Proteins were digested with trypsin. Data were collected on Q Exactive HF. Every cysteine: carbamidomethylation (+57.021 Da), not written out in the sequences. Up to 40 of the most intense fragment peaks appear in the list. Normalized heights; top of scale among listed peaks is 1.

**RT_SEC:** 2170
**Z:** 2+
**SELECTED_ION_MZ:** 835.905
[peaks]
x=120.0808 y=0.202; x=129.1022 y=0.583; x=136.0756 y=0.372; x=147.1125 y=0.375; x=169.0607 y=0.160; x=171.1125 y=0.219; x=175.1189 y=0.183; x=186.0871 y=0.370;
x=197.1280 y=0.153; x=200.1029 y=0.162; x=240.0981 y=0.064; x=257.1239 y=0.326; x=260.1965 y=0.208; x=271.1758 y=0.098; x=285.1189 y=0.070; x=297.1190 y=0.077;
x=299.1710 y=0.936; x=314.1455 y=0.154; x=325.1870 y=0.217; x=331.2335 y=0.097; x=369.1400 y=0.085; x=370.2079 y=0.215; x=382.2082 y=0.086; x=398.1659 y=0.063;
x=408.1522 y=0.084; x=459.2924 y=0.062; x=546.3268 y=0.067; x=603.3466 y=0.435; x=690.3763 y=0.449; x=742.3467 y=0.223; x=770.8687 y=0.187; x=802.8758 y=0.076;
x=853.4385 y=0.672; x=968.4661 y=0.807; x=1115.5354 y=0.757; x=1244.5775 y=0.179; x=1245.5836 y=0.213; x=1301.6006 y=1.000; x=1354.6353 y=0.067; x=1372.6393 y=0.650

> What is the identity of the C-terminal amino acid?
Residue: lysine (K).

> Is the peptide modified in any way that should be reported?
No.

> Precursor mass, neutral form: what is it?
By the relation M = (m/z − 1.00728) × 2, M is 1669.795 Da.

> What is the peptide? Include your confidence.
IGQAGEFDYSGSQALK (near certain, 99%)

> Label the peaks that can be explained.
[(120.0808, "immonium F"), (129.1022, "y1-H2O"), (136.0756, "immonium Y"), (147.1125, "y1"), (171.1125, "b2"), (186.0871, "int. GQ"), (200.1029, "int. QA"), (257.1239, "int. GQA"), (260.1965, "y2"), (271.1758, "a3"), (299.1710, "b3"), (314.1455, "int. GQAG"), (331.2335, "y3"), (370.2079, "b4"), (459.2924, "y4"), (546.3268, "y5"), (603.3466, "y6"), (690.3763, "y7"), (853.4385, "y8"), (968.4661, "y9"), (1115.5354, "y10"), (1244.5775, "y11"), (1245.5836, "y11 iso1"), (1301.6006, "y12"), (1354.6353, "y13-H2O"), (1372.6393, "y13")]

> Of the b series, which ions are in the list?
b2, b3 and b4.

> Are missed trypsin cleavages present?
Zero missed sites.

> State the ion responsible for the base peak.
The identity of the m/z 1301.6006 peak is y12: the last 12 residues (GEFDYSGSQALK), charge 1+.